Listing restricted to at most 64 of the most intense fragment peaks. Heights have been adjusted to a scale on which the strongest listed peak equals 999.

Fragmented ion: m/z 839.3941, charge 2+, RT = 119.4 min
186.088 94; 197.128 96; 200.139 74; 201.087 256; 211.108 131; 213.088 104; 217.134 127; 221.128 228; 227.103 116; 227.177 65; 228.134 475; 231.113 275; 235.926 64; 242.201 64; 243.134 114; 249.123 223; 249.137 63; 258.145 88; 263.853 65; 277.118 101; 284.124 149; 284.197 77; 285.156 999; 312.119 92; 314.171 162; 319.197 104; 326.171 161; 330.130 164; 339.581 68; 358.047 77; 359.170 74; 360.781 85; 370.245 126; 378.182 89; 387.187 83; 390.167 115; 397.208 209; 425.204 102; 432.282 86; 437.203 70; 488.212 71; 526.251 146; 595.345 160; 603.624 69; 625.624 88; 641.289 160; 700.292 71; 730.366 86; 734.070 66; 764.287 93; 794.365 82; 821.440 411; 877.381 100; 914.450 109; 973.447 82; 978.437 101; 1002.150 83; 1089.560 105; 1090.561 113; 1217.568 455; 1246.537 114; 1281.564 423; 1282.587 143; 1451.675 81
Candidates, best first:
  FTFEGQM[Oxidation]PEYLTAK, 0.90
Mods: oxidation on M7; Formula: C77H112N16O24S; Monoisotopic mass: 1676.7756 Da; Error: -1.2 ppm; Intensity explained: 22%; Bonds covered: 6 of 13; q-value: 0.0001; Protein: 3-isopropylmalate dehydratase, large subunit, putative (CT0614, Q8KER8); Position in protein: 168-181; Taxon: Chlorobaculum tepidum; Order not fixed by the main ion series: F1-T2, E4-M7, P8-E9, T12-K14
Fragment assignments: 200.139 (y2-H2O), 221.128 (a2), 231.113 (b2-H2O), 249.123 (b2), 319.197 (y3), 378.182 (b3-H2O), 432.282 (y4), 595.345 (y5), 821.440 (y7), 1089.560 (y10-CH4SO), 1090.561 (y10-CH4SO isotope), 1282.587 (y11)
Apparently also in the isolation window: VQGLPFNEM[Oxidation]EIEEK/2 at m/z 839.90, with 228.134 (b2), 285.156 (b3), 794.365 (y6), 1281.564 (y10), 1451.675 (y12)

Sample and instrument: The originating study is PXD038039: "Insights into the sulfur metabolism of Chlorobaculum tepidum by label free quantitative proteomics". The sample was taken from Chlorobaculum tepidum TLS. The proteins were cleaved with trypsin. Fragmentation was done with HCD.